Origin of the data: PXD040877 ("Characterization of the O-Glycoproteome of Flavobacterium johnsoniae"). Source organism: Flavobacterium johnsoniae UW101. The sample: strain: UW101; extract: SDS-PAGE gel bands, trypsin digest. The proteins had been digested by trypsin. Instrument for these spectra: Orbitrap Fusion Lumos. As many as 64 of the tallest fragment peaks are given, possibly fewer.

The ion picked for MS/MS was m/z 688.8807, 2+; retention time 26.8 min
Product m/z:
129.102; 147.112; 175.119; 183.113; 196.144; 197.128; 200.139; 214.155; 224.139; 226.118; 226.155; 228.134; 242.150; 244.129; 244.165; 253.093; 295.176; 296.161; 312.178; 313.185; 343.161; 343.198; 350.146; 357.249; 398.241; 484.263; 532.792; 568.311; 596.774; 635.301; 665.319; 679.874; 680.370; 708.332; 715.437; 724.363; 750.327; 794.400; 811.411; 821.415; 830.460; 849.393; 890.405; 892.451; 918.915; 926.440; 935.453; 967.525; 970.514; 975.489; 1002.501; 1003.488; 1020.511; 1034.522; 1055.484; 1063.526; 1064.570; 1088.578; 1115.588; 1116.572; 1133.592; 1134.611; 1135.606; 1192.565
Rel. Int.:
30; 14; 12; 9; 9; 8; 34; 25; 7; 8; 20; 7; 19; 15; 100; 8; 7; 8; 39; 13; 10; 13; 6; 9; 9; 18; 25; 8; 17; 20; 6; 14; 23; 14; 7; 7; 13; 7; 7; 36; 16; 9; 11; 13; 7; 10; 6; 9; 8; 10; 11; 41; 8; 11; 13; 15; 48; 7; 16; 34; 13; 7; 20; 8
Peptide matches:
#1 QIAPHDTSGLLPK (0.99)
Modifications: none
Molecular formula: C61H101N17O19
Calculated monoisotopic mass: 1375.7460 Da
Backbone bonds with an ion: 8 of 12
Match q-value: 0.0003
Taxon: Flavobacterium johnsoniae
Measured neutral mass: 1375.747 Da
Order not fixed by the main ion series: Q1-I2, T7-L10
Assigned peaks:
y2 244.165
y10 1064.570
b10-NH3 1003.488
b11-NH3 1116.572
y1-H2O 129.102
y10++ 532.792
a2 214.155
precursor-NH3++ 680.370
y2-H2O 226.155
y11 1135.606
b2 242.150
y9++ 484.263
y8 830.460
b11-H2O 1115.588
y1 147.112
precursor-H2O++ 679.874
b11 1133.592
b3 313.185
b10-H2O 1002.501
b9-NH3 890.405
y9 967.525
y3 357.249
b10 1020.511
y11++ 568.311
b3-NH3 296.161
int. HD 253.093
b3-H2O 295.176
b2-H2O 224.139
y7 715.437
int. PHD 350.146
Probable co-eluting peptide: NIDLYDHETIVDAHDHR, charge 3, m/z 688.32; its peaks: y1 175.119, b2 228.134, y2 312.178, b3 343.161, y5 635.301, y6 750.327, y7 849.393, y9 1063.526, y10 1192.565